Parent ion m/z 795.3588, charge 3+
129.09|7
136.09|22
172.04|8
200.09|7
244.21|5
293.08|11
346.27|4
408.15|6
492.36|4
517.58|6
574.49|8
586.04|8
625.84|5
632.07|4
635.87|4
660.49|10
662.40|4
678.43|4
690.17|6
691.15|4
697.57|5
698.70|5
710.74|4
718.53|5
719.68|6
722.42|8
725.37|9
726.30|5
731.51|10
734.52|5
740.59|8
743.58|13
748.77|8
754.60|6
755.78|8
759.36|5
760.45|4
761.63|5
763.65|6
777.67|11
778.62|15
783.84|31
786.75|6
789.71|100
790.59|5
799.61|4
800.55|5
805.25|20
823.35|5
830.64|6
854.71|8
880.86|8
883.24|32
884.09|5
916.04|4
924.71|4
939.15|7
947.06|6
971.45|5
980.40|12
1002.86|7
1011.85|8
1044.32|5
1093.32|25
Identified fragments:
y4	408.15
y7	722.42
y14++	740.59
y15++	805.25
y16++	854.71
y17++	883.24
y18++	947.06
y20++	1093.32
b2	200.09
b4	492.36
b7-NH3	759.36
a2	172.04
b20+++ or y14-H2O++	731.51
b18-NH3++ or b18-H2O++	980.40
precursor-H2O+++	789.71
Imm-Y	136.09
What it could be:
1. QAYEQGVETARENAN[Deamidated]DAQKSSS (0.55)
2. QAYEQGVETAREN[Deamidated]ANDAQKSSS (0.35)
Protein: Granule-associated protein (gap, A0A1S1P557)
Location: 137-158

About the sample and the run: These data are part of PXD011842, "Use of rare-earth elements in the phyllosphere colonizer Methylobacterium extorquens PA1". The sample was sourced from Methylorubrum extorquens PA1. Sample details: strain: PA1; material: bacterial cells. Proteolysis: trypsin. Peptides were fragmented with HCD and the spectra were recorded on Orbitrap Fusion. Fragment m/z values are accurate only to about 0.5.